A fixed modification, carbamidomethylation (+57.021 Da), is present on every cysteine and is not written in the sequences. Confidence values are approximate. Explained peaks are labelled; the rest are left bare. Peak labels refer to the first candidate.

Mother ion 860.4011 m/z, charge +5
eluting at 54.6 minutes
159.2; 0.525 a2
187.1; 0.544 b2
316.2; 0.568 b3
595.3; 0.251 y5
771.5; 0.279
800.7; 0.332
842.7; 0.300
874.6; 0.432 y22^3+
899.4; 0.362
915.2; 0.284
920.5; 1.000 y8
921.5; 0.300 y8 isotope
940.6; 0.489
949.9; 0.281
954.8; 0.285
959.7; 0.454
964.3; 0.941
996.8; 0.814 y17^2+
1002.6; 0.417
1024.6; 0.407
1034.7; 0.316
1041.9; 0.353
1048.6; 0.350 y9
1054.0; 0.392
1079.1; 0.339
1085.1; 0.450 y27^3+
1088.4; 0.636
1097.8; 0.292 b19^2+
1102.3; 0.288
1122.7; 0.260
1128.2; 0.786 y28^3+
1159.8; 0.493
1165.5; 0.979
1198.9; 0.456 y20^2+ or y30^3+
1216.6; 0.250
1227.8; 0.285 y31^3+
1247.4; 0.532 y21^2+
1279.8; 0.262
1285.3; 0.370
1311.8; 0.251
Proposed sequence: DAEMGNSVIEENEMKKPYQLISQENENEKPLDSETKM [0.90]
PTMs: none
Calculated monoisotopic mass: 4296.9712 Da
Error: -0.5 ppm
Matched intensity: 43%
Observed mass: 4296.969 Da
Residues whose order the peaks leave open: D1-A2, M4-N6, S7-I9, E11-K15, P17-Q19, I21-E28, P30-D32, S33-M37

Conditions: The sample under study is from Pogona vitticeps. Proteins were digested with trypsin. Instrument = Orbitrap Fusion Lumos. Fragment m/z values are accurate only to about 0.5.